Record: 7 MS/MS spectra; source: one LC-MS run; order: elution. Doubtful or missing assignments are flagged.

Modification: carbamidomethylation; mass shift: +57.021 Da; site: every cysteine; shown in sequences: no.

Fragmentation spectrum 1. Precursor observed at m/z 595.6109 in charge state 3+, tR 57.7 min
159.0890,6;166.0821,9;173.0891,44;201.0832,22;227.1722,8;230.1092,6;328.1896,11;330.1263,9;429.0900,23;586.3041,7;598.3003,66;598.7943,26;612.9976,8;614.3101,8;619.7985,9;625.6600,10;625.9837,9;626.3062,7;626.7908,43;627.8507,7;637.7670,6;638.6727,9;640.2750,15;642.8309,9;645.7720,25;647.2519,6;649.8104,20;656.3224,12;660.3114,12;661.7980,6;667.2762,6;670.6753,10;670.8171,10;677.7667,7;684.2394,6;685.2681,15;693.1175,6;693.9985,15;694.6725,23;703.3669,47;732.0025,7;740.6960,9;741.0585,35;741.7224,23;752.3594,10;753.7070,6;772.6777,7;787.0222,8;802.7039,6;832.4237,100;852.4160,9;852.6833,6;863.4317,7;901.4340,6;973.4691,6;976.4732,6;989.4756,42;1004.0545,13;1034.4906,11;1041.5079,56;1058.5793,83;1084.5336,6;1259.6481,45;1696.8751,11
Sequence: no confident match

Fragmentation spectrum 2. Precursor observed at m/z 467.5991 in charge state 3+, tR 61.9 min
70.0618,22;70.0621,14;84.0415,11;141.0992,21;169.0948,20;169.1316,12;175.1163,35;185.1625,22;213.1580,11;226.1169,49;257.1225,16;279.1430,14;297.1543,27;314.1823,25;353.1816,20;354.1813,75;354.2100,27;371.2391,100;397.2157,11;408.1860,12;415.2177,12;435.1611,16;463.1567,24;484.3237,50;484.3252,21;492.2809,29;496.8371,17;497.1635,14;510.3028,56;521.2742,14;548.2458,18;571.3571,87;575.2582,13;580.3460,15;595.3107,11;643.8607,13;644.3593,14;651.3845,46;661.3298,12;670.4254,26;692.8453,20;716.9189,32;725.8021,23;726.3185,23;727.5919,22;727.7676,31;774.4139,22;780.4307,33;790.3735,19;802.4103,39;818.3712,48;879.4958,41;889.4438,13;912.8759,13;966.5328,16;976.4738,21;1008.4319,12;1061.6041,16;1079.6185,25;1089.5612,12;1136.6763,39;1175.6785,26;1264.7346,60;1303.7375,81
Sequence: no peptide assigned

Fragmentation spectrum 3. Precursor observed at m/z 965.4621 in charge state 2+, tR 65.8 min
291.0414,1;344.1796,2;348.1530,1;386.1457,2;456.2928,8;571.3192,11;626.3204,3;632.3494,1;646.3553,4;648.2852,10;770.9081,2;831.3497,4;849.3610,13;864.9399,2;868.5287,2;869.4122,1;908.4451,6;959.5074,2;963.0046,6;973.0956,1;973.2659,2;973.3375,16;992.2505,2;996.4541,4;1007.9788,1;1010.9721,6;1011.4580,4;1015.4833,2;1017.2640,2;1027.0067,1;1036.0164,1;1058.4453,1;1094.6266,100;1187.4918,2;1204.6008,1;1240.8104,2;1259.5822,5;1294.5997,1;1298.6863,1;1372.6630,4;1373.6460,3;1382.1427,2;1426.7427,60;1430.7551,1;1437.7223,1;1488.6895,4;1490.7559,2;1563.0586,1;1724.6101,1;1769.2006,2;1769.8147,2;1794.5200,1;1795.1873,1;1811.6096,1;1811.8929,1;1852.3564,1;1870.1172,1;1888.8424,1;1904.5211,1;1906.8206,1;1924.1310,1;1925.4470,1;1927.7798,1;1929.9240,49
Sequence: no peptide assigned

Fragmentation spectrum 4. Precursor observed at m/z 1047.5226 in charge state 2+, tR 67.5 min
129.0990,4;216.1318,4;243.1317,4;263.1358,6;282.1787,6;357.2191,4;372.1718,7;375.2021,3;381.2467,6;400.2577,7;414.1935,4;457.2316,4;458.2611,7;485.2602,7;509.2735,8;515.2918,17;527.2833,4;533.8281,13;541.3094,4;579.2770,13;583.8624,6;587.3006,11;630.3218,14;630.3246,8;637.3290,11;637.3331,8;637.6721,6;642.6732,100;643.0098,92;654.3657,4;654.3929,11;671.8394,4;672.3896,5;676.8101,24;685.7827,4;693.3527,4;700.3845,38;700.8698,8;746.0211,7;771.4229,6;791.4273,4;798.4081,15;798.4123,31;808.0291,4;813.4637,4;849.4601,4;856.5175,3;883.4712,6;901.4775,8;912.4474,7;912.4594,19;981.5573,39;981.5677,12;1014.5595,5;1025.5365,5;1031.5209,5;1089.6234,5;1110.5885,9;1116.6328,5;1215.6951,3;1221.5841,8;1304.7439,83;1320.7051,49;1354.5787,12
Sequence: no confident match

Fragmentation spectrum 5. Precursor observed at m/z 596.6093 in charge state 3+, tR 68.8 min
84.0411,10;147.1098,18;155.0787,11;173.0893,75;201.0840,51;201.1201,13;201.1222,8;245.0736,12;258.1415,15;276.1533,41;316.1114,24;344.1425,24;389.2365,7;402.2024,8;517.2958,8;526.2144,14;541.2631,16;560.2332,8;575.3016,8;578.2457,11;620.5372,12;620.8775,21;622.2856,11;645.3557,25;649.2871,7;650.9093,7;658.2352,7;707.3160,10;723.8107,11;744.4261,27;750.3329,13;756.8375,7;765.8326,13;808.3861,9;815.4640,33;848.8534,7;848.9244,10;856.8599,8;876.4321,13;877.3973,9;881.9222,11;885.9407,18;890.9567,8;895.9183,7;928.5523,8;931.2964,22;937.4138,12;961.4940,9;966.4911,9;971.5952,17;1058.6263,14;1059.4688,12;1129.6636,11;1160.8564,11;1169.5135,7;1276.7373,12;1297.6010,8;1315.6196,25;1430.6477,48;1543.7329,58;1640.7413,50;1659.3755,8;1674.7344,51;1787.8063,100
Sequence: none found

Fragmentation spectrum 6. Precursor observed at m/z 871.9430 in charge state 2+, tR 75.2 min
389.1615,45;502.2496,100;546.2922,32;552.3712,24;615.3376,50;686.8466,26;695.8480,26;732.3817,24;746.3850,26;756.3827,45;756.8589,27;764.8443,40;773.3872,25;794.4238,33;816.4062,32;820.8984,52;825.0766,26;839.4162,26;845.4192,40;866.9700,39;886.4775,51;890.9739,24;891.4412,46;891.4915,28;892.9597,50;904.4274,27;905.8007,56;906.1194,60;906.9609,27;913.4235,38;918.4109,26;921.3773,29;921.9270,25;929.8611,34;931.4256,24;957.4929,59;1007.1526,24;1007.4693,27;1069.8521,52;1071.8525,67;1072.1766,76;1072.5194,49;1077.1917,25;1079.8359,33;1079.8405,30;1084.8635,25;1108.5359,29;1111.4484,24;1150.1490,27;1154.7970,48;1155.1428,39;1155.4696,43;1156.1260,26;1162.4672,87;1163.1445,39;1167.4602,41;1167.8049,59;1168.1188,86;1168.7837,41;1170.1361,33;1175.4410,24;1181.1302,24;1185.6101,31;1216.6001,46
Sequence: TDVVIFSIFTTDQEK (60%) or other (40%)
Explained peaks: nothing assigned

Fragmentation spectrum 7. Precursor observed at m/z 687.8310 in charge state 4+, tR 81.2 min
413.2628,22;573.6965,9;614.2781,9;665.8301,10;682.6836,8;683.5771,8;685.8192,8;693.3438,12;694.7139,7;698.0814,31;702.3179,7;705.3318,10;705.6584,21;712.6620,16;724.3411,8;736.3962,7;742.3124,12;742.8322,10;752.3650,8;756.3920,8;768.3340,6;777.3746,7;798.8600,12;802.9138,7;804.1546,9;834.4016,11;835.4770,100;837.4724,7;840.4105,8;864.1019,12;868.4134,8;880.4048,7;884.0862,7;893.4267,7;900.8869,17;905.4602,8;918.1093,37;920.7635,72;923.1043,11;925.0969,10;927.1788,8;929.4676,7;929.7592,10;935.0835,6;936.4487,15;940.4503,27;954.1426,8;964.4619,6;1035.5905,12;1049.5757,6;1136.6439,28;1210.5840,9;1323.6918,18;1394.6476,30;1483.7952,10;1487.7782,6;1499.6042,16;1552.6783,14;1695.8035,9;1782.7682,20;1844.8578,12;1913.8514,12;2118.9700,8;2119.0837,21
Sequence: none found

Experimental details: The sample analysed here came from Cuniculiplasma divulgatum. The sample: strain: S5 (JCM 30642T); material: cells; medium: modified DSMZ medium 88. Cleaved with trypsin.